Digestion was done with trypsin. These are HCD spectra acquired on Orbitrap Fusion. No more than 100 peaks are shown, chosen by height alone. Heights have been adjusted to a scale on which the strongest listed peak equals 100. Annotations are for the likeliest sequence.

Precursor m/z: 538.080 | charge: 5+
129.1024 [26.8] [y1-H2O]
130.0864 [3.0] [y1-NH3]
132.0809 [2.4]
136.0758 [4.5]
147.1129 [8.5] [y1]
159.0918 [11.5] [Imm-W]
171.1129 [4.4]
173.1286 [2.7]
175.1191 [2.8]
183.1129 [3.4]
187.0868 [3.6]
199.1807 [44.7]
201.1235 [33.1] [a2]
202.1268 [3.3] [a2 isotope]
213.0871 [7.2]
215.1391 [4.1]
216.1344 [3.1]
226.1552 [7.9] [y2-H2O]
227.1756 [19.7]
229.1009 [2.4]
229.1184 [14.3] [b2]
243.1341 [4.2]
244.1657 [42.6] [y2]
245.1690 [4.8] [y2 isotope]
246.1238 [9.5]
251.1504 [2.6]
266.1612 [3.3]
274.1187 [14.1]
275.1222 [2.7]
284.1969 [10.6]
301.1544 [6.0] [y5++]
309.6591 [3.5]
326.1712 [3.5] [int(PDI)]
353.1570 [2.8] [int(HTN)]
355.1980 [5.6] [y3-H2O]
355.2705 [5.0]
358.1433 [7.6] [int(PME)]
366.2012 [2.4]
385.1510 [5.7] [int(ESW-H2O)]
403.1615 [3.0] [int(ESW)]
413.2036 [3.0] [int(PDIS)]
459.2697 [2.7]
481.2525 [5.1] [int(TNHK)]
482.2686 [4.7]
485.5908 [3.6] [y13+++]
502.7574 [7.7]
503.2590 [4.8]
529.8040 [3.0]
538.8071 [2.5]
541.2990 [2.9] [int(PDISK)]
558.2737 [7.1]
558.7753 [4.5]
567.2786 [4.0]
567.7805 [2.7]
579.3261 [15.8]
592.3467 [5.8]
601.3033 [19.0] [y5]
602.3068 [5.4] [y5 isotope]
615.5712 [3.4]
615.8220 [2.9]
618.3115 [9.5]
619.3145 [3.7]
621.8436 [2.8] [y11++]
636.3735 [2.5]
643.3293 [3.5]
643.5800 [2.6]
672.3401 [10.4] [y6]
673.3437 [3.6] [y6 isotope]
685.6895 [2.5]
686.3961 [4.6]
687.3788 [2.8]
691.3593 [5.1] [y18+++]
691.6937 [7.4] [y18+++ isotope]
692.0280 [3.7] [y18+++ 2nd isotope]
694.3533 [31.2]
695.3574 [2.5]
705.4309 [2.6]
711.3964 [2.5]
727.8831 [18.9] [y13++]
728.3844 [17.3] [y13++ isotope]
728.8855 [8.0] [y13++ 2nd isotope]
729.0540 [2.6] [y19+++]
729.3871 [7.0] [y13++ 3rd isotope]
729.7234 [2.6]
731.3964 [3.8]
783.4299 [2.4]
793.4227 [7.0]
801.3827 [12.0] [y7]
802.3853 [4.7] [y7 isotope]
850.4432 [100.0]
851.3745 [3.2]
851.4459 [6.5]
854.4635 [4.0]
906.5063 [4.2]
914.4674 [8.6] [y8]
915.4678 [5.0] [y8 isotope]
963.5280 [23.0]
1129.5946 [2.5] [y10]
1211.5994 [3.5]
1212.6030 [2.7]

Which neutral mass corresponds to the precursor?
Taking the proton mass 1.00728 off the m/z and then multiplying by 5 gives 2685.364 Da.

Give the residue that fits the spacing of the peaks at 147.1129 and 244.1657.
A residue mass of 97.0528, that of proline (P), matches the observed gap of 97.0528.

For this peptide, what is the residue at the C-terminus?
K (lysine).

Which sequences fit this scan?
VESWIHTNHKPDISKLEAPMEPK 99%
Likely also present: ILGVDGALYR [z=2] - y1 175.1191, b2 227.1756, b3 284.1969, y5 579.3261, y6 694.3533, y7 793.4227, y8 850.4432, y9 963.5280